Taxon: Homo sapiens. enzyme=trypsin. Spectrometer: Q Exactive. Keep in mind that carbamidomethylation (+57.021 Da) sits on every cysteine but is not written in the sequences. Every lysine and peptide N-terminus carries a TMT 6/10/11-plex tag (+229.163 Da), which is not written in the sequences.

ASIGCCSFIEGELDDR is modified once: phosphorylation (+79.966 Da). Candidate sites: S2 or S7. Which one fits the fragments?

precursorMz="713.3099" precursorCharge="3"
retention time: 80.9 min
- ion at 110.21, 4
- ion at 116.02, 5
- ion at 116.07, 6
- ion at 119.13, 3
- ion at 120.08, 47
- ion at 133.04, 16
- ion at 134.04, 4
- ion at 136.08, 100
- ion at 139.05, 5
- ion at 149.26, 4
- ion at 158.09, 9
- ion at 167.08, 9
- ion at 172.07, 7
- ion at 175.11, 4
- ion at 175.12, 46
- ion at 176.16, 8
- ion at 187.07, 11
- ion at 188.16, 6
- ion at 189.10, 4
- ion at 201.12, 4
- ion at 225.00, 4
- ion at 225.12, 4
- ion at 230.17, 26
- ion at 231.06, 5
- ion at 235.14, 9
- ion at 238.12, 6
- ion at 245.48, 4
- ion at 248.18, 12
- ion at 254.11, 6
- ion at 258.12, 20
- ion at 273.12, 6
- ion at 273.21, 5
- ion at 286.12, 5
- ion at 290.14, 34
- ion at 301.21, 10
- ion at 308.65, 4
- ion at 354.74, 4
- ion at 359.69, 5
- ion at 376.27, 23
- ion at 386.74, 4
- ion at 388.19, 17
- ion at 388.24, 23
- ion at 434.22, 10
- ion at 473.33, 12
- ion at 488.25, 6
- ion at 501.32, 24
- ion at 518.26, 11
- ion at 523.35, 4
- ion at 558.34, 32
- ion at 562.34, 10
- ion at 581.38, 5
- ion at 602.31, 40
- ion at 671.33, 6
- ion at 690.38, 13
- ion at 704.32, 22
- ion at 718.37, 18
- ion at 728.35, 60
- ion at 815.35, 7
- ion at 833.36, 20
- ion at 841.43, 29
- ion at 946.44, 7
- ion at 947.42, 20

The ions b2 at 388.24, b3 at 501.32 and b4 at 558.34 fit S7 and not S2. So it is S7: ASIGCCS[Phospho]FIEGELDDR.

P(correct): 0.99
Labelled peaks: 175.12 = y1, 290.14 = y2, 518.26 = y4, 704.32 = y6, 833.36 = y7, 946.44 = y8, 301.21 = b1, 388.24 = b2, 501.32 = b3, 558.34 = b4, 718.37 = b5, 158.09 = y1-17, 273.12 = y2-17, 815.35 = y7-18, 947.42 = b7-98, 273.21 = a1, 473.33 = a3, 690.38 = a5, 120.08 = imm(F), 133.04 = imm(C(cam)), 230.17 = tag ion, 134.04 = imm(C(cam))+i